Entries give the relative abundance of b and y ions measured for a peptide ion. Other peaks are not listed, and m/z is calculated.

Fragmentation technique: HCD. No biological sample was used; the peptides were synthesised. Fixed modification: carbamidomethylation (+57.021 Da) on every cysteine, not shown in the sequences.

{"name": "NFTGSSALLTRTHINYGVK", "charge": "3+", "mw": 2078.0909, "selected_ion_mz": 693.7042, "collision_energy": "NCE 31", "data": [[147.11, 6, "y1"], [246.18, 1, "y2"], [262.12, 19, "b2"], [303.20, 5, "y3"], [363.17, 5, "b3"], [466.27, 5, "y4"], [580.31, 7, "y5"], [594.83, 3, "y10^2"], [651.37, 6, "y11^2"], [693.86, 46, "b13^2"], [707.91, 10, "y12^2"], [743.43, 9, "y13^2"], [786.95, 17, "y14^2"], [830.45, 12, "y7"], [858.97, 58, "y16^2"], [909.50, 100, "y17^2"], [983.03, 2, "y18^2"], [1087.60, 1, "y9"], [1188.65, 2, "y10"], [1301.73, 1, "y11"]]}

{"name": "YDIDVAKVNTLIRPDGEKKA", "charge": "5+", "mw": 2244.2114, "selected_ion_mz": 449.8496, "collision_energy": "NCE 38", "data": [[218.15, 100, "y2"], [266.66, 13, "y5^2"], [279.10, 54, "b2"], [346.24, 27, "y3"], [392.18, 4, "b3"], [450.75, 10, "y8^2"], [507.21, 13, "b4"], [507.29, 23, "y9^2"], [523.64, 13, "y14^3"], [532.31, 13, "y5"], [547.32, 9, "y15^3"], [563.83, 8, "y10^2"], [580.34, 5, "y16^3"], [614.36, 10, "y11^2"], [618.69, 4, "y17^3"], [671.38, 31, "y12^2"], [720.91, 24, "y13^2"], [744.39, 11, "y7"], [784.96, 8, "y14^2"], [820.48, 7, "y15^2"], [900.49, 7, "y8"], [1013.57, 14, "y9"], [1014.54, 7, "b18^2"], [1341.75, 6, "y12"]]}

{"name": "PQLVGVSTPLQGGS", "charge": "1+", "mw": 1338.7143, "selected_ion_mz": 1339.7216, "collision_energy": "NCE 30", "data": [[226.12, 47, "b2"], [339.20, 94, "b3"], [348.15, 18, "y4"], [438.27, 48, "b4"], [461.24, 3, "y5"], [495.29, 35, "b5"], [558.29, 100, "y6"], [594.36, 45, "b6"], [659.34, 23, "y7"], [681.39, 12, "b7"], [782.44, 20, "b8"], [902.46, 11, "y10"], [992.58, 4, "b10"], [1001.53, 5, "y11"], [1114.61, 3, "y12"], [1120.64, 6, "b11"], [1177.66, 3, "b12"], [1234.68, 3, "b13"]]}

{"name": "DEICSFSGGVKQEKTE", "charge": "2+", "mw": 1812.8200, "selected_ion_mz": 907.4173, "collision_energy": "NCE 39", "data": [[148.06, 5, "y1"], [245.08, 100, "b2"], [249.11, 8, "y2"], [358.16, 17, "b3"], [377.20, 9, "y3"], [506.25, 4, "y4"], [518.19, 2, "b4"], [605.22, 1, "b5"], [634.30, 3, "y5"], [762.40, 8, "y6"], [861.47, 1, "y7"], [918.49, 1, "y8"], [975.51, 3, "y9"], [1062.54, 4, "y10"], [1209.61, 2, "y11"], [1296.64, 2, "y12"]]}

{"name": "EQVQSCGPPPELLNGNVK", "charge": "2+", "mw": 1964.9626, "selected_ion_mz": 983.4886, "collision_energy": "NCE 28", "data": [[147.11, 4, "y1"], [246.18, 10, "y2"], [258.11, 33, "b2"], [357.18, 20, "b3"], [417.25, 21, "y4"], [485.24, 6, "b4"], [531.29, 30, "y5"], [572.27, 5, "b5"], [589.33, 14, "y11^2"], [644.37, 22, "y6"], [732.30, 5, "b6"], [741.37, 5, "y14^2"], [757.46, 7, "y7"], [789.32, 11, "b7"], [805.40, 20, "y15^2"], [854.94, 7, "y16^2"], [1080.60, 41, "y10"], [1177.66, 100, "y11"], [1234.68, 84, "y12"], [1394.71, 30, "y13"], [1481.74, 33, "y14"]]}

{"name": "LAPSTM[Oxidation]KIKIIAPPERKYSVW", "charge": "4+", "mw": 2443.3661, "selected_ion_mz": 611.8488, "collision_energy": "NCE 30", "data": [[185.13, 33, "b2"], [205.10, 20, "y1"], [304.17, 3, "y2"], [470.26, 1, "b5"], [493.79, 3, "b9^2"], [529.64, 1, "y13^3"], [550.33, 39, "b10^2"], [581.31, 24, "y9^2"], [616.82, 8, "y10^2"], [673.37, 7, "y11^2"], [692.73, 13, "y17^3"], [721.74, 25, "y18^3"], [729.91, 9, "y12^2"], [754.09, 100, "y19^3"], [777.77, 11, "y20^3"], [793.96, 4, "y13^2"], [850.50, 3, "y14^2"], [1064.55, 3, "y8"], [1099.65, 4, "b10"], [1161.61, 8, "y9"], [1232.64, 3, "y10"]]}

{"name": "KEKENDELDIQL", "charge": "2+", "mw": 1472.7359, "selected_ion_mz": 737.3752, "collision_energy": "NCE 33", "data": [[132.10, 16, "y1"], [258.14, 6, "b2"], [260.16, 38, "y2"], [372.68, 4, "b6^2"], [373.24, 4, "y3"], [386.24, 7, "b3"], [437.20, 8, "b7^2"], [488.27, 1, "y4"], [493.74, 9, "b8^2"], [515.28, 6, "b4"], [551.26, 100, "b9^2"], [607.80, 14, "b10^2"], [629.33, 5, "b5"], [671.83, 7, "b11^2"], [744.35, 11, "b6"], [873.39, 14, "b7"], [986.48, 20, "b8"], [1101.51, 56, "b9"], [1214.59, 30, "b10"]]}

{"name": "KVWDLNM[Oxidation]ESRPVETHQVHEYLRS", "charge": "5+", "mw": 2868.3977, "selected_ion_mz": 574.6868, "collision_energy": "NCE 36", "data": [[106.05, 48, "y1"], [228.17, 38, "b2"], [262.15, 29, "y2"], [375.24, 29, "y3"], [390.20, 29, "y9^3"], [402.70, 76, "y6^2"], [414.25, 19, "b3"], [423.88, 29, "y10^3"], [452.24, 29, "y7^2"], [516.27, 24, "y8^2"], [529.28, 86, "b4"], [532.27, 14, "y13^3"], [534.26, 5, "b13^3"], [538.30, 76, "y4"], [584.30, 19, "y14^3"], [584.80, 43, "y9^2"], [613.32, 76, "y15^3"], [635.32, 38, "y10^2"], [638.31, 5, "b10^2"], [642.36, 29, "b5"], [656.33, 76, "y16^3"], [667.34, 100, "y5"], [699.84, 10, "y11^2"], [705.34, 38, "y17^3"], [743.36, 24, "y18^3"], [749.38, 10, "y12^2"], [756.40, 14, "b6"], [781.05, 14, "y19^3"], [797.90, 24, "y13^2"], [804.40, 95, "y6"], [819.39, 24, "y20^3"], [903.47, 48, "y7"], [1031.53, 24, "y8"]]}

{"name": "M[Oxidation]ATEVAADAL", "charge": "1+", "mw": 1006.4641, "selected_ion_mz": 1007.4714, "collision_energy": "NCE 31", "data": [[219.08, 97, "b2"], [320.13, 30, "b3"], [449.17, 100, "b4"], [548.24, 49, "b5"], [619.28, 28, "b6"], [690.31, 10, "b7"], [805.34, 17, "b8"]]}